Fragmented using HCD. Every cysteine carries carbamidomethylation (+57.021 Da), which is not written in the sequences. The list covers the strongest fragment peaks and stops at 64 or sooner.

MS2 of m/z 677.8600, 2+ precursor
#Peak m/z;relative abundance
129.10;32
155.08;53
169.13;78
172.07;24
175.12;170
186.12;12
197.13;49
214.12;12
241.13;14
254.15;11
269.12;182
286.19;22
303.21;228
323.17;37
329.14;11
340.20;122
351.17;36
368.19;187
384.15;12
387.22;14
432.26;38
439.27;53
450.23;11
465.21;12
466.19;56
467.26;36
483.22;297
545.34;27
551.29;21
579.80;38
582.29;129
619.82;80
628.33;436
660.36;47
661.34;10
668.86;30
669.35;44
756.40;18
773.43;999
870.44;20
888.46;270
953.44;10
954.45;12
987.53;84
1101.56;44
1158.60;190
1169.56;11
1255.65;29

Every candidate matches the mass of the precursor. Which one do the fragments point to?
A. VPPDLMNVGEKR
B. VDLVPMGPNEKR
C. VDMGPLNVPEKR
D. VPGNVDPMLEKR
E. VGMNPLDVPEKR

VPGNVDPMLEKR, candidate D. Matched fragment ions of the b and y series: 8 for A, 5 for B, 5 for C, 19 for D and 5 for E.

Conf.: 99%
Assigned peaks: y6 at 773.43; y11^2+ at 628.33; internal-PGNVD at 483.22; y7 at 888.46; y2 at 303.21; y10 at 1158.60; b4 at 368.19; internal-PGN at 269.12; y1 at 175.12; b6 at 582.29; a4 at 340.20; y8 at 987.53; y11-NH3^2+ at 619.82; a2 at 169.13; internal-PG at 155.08; a5 at 439.27; b2 at 197.13; y9 at 1101.56; prec-NH3^2+ at 669.35; y3 at 432.26; y10^2+ at 579.80; b4-NH3 at 351.17; b5 at 467.26; prec-H2O^2+ at 668.86; y11 at 1255.65; y4 at 545.34; internal-GN at 172.07; y2-NH3 at 286.19; y9^2+ at 551.29; y7-H2O at 870.44; y6-NH3 at 756.40; y6^2+ at 387.22; internal-NV-CO at 186.12; internal-NV at 214.12; b3 at 254.15; b5-NH3 at 450.23; internal-NVD at 329.14